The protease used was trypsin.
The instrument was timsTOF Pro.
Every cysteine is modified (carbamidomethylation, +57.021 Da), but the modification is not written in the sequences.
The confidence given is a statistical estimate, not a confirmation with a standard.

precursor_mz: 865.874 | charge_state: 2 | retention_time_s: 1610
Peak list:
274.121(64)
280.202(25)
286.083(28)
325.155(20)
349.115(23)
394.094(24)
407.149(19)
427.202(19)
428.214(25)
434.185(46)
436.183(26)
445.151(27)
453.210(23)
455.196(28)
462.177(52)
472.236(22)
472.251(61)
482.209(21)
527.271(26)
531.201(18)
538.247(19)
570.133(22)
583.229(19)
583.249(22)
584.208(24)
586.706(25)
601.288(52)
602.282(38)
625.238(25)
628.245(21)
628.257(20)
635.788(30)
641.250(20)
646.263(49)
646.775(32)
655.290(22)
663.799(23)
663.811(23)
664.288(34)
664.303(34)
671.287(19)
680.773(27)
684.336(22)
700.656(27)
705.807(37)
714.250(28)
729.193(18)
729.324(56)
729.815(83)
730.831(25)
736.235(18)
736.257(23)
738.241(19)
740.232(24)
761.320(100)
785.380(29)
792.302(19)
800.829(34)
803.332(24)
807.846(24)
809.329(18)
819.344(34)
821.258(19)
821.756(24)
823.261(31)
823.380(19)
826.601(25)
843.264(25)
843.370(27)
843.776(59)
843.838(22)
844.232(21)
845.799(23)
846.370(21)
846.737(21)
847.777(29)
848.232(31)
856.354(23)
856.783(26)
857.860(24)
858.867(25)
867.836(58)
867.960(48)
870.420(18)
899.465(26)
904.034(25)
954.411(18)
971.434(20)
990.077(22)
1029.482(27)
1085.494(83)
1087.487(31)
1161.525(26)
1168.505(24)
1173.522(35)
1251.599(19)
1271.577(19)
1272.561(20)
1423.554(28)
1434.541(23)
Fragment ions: b2 = 274.121 | a4 = 434.185 | b4 = 462.177 | y4 = 472.251 | y5 = 601.288 | b6-H2O = 628.257 | b6 = 646.263 | y12-NH3++ = 655.290 | y12++ = 663.811 | y13++ = 729.324 | y6 = 761.320 | y14-NH3++ = 800.829 | y14++ = 809.329 | y8-NH3 = 971.434 | y9 = 1085.494
Possible peptides:
#1 LCMGPSPNLCEPNNK, firm, 99%
Mods: only the fixed ones | Theoretical neutral mass: 1729.7586 Da | Share of listed intensity explained: 24% | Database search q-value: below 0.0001 | Order not shown by the fragments: P5-S6, P7-L9, P12-K15